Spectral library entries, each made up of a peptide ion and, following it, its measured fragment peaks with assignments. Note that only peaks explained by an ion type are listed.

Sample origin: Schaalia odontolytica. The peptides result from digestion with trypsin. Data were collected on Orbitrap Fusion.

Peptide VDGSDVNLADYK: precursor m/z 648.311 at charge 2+
129.10 / 7 "y(1)-H2O"
147.11 / 8 "y(1)"
187.11 / 19 "a(2)"
215.10 / 24 "b(2)"
272.12 / 6 "b(3)"
310.18 / 24 "y(2)"
375.11 / 7 "int DGSD"
414.20 / 5 "int NLAD"
425.20 / 15 "y(3)"
456.17 / 7 "b(5)-H2O"
474.18 / 9 "b(5)"
496.24 / 25 "y(4)"
609.32 / 16 "y(5)"
706.34 / 6 "y(6)-NH3"
723.37 / 54 "y(6)"
822.44 / 36 "y(7)"
937.46 / 44 "y(8)"
1024.48 / 24 "y(9)"
1081.51 / 100 "y(10)"
1178.53 / 14 "y(11)-H2O"
1196.54 / 88 "y(11)"
Confidence: near certain, 99%

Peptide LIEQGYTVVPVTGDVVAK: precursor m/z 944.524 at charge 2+
199.18 / 8 "a(2)"
227.18 / 6 "b(2)"
240.10 / 3 "int EQ-H2O"
258.11 / 2 "int EQ"
356.22 / 3 "b(3)"
416.29 / 3 "y(4)"
470.22 / 5 "int PVTGD"
541.30 / 4 "b(5)"
569.29 / 7 "int PVTGDV"
588.34 / 3 "y(6)"
676.37 / 3 "a(6)"
689.38 / 8 "y(7)"
704.36 / 3 "b(6)"
787.40 / 2 "b(7)-H2O"
805.42 / 2 "b(7)"
885.50 / 100 "y(9)"
904.47 / 3 "b(8)"
984.57 / 46 "y(10)"
1083.64 / 21 "y(11)"
1184.69 / 37 "y(12)"
1347.74 / 13 "y(13)"
1404.78 / 21 "y(14)"
1532.83 / 3 "y(15)"
Confidence: near certain, 99%

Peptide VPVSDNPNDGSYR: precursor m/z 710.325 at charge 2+
136.08 / 8 "immonium Y"
169.13 / 17 "a(2)"
197.13 / 21 "b(2)"
296.20 / 4 "b(3)"
399.19 / 6 "int PVSD"
482.23 / 17 "y(4)"
498.26 / 4 "b(5)"
594.29 / 13 "b(6)-H2O"
612.30 / 5 "b(6)"
808.36 / 51 "y(7)"
922.40 / 31 "y(8)"
1037.43 / 22 "y(9)"
1124.46 / 97 "y(10)"
1223.53 / 48 "y(11)"
1320.59 / 100 "y(12)"
Confidence: very likely, 90%